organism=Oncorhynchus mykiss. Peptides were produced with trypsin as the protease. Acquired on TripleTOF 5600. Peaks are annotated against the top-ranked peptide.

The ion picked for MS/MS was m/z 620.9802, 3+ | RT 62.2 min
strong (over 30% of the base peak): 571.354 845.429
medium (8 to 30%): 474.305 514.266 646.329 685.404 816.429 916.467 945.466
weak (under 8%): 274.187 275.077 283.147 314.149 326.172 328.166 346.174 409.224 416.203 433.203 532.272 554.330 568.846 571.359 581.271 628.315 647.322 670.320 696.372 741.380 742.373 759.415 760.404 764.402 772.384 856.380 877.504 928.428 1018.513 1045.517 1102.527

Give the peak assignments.
274.187 [y2]; 474.305 [y4]; 571.354 [y5]; 685.404 [y6]; 845.429 [y7]; 916.467 [y8]; 1045.517 [y9]; 1102.527 [y10]; 433.203 [b4]; 532.272 [b5]; 646.329 [b6]; 759.415 [b7]; 816.429 [b8]; 945.466 [b9]; 554.330 [y5-NH3]; 314.149 [b3-H2O]; 514.266 [b5-H2O]; 628.315 [b6-H2O]; 741.380 [b7-H2O]; 742.373 [b7-NH3]; 928.428 [b9-NH3]; 328.166 [PFT-H2O internal]; 346.174 [PFT internal]

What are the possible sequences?
SPFTVNIGEAC[Carbamidomethyl]NPSLVR
Reliability: almost certain, 99%

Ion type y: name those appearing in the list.
y2, y4, y5, y6, y7, y8, y9 and y10.

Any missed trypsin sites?
No missed cleavages.

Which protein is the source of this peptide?
Filamin A (flna, A0A8C7P6B3), residues 468 to 484.

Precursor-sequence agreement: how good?
By calculation the m/z is 620.9806, which means an error of -0.7 ppm.